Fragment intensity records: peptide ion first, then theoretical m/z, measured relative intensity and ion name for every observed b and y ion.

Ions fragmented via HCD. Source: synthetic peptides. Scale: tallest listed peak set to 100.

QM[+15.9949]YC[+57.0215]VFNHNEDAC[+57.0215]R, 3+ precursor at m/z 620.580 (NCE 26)
175.119	3	y1
276.101	10	b2
406.187	14	y3
439.165	10	b3
451.183	23	y7(2+)
508.204	24	y8(2+)
521.214	8	y4
581.738	72	y9(2+)
631.273	56	y10(2+)
650.256	9	y5
698.264	1	b5
711.288	57	y11(2+)
764.299	21	y6
792.820	100	y12(2+)
866.337	8	y13(2+)
901.358	9	y7
959.375	1	b7
1015.401	5	y8
1162.469	4	y9

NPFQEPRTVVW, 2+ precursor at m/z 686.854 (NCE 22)
205.097	50	y1
212.103	18	b2
304.166	37	y2
359.171	28	b3
485.741	2	b8(2+)
487.230	22	b4
507.772	2	y8(2+)
535.275	30	b9(2+)
581.306	30	y9(2+)
584.809	100	b10(2+)
616.273	29	b5
629.833	70	y10(2+)
660.383	2	y5
757.436	59	y6
869.426	2	b7
886.478	36	y7
970.474	1	b8
1014.537	36	y8
1069.542	20	b9
1161.605	16	y9
1168.611	25	b10

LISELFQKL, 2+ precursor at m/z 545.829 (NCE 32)
132.102	2	y1
227.175	28	b2
260.197	24	y2
314.207	4	b3
388.255	11	y3
443.250	5	b4
535.324	19	y4
648.408	16	y5
777.451	6	y6
864.483	100	y7
959.556	1	b8
977.567	12	y8

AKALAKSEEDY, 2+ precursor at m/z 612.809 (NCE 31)
182.081	36	y1
200.139	100	b2
271.176	29	b3
297.108	28	y2
384.261	27	b4
426.151	4	y3
455.298	13	b5
464.759	6	b9(2+)
513.243	4	y9(2+)
522.272	45	b10(2+)
577.290	32	y10(2+)
583.393	9	b6
642.225	4	y5
670.425	2	b7
770.320	29	y6
799.467	5	b8
841.357	51	y7
928.510	14	b9
954.441	38	y8
1025.479	97	y9
1043.537	14	b10

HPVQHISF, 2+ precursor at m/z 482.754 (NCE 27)
166.086	13	y1
235.119	14	b2
253.118	50	y2
300.156	70	b5(2+)
334.187	2	b3
356.698	46	b6(2+)
366.202	5	y3
400.214	71	b7(2+)
414.224	27	y7(2+)
462.246	23	b4
503.261	8	y4
599.305	100	b5
631.320	4	y5
712.389	22	b6
730.388	5	y6
799.421	2	b7
827.441	42	y7

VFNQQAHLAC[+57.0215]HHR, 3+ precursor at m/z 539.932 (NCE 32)
175.119	12	y1
247.144	13	b2
312.178	8	y2
449.237	6	y3
465.727	10	y7(2+)
501.246	8	y8(2+)
565.275	7	y9(2+)
609.267	10	y4
629.305	14	y10(2+)
680.305	23	y5
686.326	100	y11(2+)
759.860	60	y12(2+)
793.389	23	y6
930.448	25	y7
1001.485	14	y8
1129.543	7	y9

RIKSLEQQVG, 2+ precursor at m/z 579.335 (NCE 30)
175.108	20	y2
270.192	16	b2
303.166	13	y3
364.227	4	b6(2+)
398.287	17	b3
428.256	20	b7(2+)
431.225	4	y4
485.319	5	b4
492.285	100	b8(2+)
541.819	78	b9(2+)
598.404	17	b5
727.446	42	b6
855.505	51	b7
983.563	26	b8

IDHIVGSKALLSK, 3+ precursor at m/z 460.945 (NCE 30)
147.113	33	y1
229.118	19	b2
234.145	53	y2
330.226	4	y6(2+)
347.229	29	y3
366.177	100	b3
373.742	6	y7(2+)
402.253	17	y8(2+)
425.743	4	b8(2+)
451.787	28	y9(2+)
460.313	34	y4
479.261	27	b4
508.329	26	y10(2+)
517.803	12	b10(2+)
531.350	68	y5
574.345	4	b11(2+)
576.859	70	y11(2+)
578.330	16	b5
617.861	3	b12(2+)
634.372	95	y12(2+)
635.351	12	b6
659.445	8	y6
722.383	12	b7
746.477	7	y7
803.499	40	y8
850.478	3	b8
902.567	58	y9
921.515	6	b9
1015.651	20	y10
1034.599	5	b10

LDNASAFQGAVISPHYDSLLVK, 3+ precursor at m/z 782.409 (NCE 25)
147.113	5	y1
229.118	21	b2
246.181	5	y2
343.161	34	b3
414.198	28	b4
487.769	5	y8(2+)
501.230	9	b5
536.295	9	y9(2+)
559.381	5	y5
572.267	11	b6
579.811	16	y10(2+)
636.353	10	y11(2+)
674.408	1	y6
685.888	9	y12(2+)
719.336	5	b7
721.406	5	y13(2+)
749.917	45	y14(2+)
813.946	35	y15(2+)
837.472	3	y7
847.394	4	b8
887.480	82	y16(2+)
922.999	54	y17(2+)
966.515	100	y18(2+)
974.531	3	y8
993.981	2	b19(2+)
1002.033	24	y19(2+)
1059.055	16	y20(2+)
1071.583	22	y9
1074.521	3	b11
1116.568	12	y21(2+)
1158.615	30	y10
1187.605	2	b12
1271.699	19	y11
1370.768	7	y12
1498.826	4	y14

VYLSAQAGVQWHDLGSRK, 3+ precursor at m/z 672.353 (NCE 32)
147.113	13	y1
263.139	99	b2
303.214	3	y2
376.223	9	b3
390.246	3	y3
447.267	13	y4
463.255	2	b4
499.762	7	y8(2+)
560.352	36	y5
563.791	9	y9(2+)
613.325	14	y10(2+)
641.836	32	y11(2+)
675.378	26	y6
677.355	48	y12(2+)
733.388	26	b7
741.384	24	y13(2+)
776.903	46	y14(2+)
790.409	3	b8
812.437	39	y7
820.419	100	y15(2+)
876.961	75	y16(2+)
958.492	10	y17(2+)
998.517	33	y8
1126.575	24	y9
1225.644	6	y10
1282.665	23	y11
1353.702	13	y12

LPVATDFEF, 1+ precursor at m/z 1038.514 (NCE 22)
211.144	4	b2
295.129	2	y2
310.213	7	b3
381.250	15	b4
442.197	2	y3
482.297	19	b5
597.324	46	b6
658.272	8	y5
729.309	21	y6
744.393	49	b7
828.377	4	y7
873.435	100	b8
925.430	15	y8

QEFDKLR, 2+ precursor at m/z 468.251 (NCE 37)
175.119	66	y1
258.108	5	b2
266.166	7	y4(2+)
288.203	40	y2
339.700	16	y5(2+)
404.222	1	y6(2+)
416.298	100	y3
531.325	69	y4
678.393	84	y5
807.436	17	y6